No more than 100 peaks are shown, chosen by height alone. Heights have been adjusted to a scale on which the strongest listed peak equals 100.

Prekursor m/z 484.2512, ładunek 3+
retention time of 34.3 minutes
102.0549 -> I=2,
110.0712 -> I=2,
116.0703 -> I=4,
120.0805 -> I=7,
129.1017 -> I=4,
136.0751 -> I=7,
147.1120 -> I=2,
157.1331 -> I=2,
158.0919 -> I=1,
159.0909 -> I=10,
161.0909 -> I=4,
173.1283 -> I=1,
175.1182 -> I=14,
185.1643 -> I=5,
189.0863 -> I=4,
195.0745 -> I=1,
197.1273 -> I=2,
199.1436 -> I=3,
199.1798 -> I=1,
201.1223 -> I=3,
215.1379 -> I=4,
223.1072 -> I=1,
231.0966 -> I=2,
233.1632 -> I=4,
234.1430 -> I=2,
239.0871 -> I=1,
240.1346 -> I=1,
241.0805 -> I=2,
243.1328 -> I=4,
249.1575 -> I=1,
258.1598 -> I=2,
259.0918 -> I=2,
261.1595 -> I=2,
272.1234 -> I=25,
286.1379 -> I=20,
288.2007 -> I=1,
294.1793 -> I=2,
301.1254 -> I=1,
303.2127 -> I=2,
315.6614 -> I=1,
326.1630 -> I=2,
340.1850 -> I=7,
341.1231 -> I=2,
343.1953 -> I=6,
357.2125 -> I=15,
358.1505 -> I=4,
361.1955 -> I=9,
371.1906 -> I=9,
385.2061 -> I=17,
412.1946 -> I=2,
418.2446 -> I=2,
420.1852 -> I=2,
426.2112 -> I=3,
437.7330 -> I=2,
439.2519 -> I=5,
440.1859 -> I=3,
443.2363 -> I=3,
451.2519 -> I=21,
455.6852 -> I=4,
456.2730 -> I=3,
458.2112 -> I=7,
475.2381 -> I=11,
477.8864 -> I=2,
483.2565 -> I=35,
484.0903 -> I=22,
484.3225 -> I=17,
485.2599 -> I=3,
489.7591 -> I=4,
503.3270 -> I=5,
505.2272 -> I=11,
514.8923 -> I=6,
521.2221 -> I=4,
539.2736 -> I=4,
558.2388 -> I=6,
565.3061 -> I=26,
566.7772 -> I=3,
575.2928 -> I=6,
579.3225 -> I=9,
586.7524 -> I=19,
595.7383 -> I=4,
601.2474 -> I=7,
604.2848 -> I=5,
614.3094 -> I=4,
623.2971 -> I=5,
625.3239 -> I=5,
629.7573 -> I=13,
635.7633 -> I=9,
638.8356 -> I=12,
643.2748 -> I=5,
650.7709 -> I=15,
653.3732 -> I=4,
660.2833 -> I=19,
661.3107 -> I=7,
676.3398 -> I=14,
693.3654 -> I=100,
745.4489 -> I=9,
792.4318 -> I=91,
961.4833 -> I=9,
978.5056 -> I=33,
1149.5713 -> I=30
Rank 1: STLGNWVNEFKR
P(correct): 0.99
Other possibilities: n/a
Chemical formula: C65H99N19O19
Monoisotopic mass: 1449.7365 Da
Matched intensity: 40%
Bonds covered: 8 of 11
From protein: Uncharacterized protein (PPAR00522_LOCUS17364, A0A7S0YKU7)
Position in protein: 223-234
Neutral mass: 1449.732 Da
Identified fragments: 102.05 is imm(E) | 120.08 is imm(F) | 158.09 is y(1)-NH3 | 159.09 is imm(W) | 161.09 is a(2) | 175.12 is y(1) | 189.09 is b(2) | 197.13 is internal-TL-H2O | 215.14 is internal-TL | 303.21 is y(2) | 358.15 is internal-GNW | 489.76 is y(7)²⁺ | 566.78 is y(9)-NH3²⁺ | 575.29 is y(9)²⁺ | 579.32 is y(4) | 676.34 is y(5)-NH3 | 693.37 is y(5) | 792.43 is y(6) | 961.48 is y(7)-NH3 | 978.51 is y(7) | 1149.57 is y(9)

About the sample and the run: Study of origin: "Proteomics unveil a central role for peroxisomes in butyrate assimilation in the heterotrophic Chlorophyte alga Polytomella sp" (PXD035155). Species: Polytomella sp. SAG 198.80. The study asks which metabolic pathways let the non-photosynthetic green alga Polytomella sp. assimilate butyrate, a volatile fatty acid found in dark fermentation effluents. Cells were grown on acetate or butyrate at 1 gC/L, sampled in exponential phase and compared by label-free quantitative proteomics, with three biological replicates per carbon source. The sample: strain: SAG 198.80; material: cells; medium: HBP medium with butyrate (1 gC/L); time: exponential growth phase. Cleavage enzyme: trypsin. Measurements were performed with Q Exactive HF as the instrument.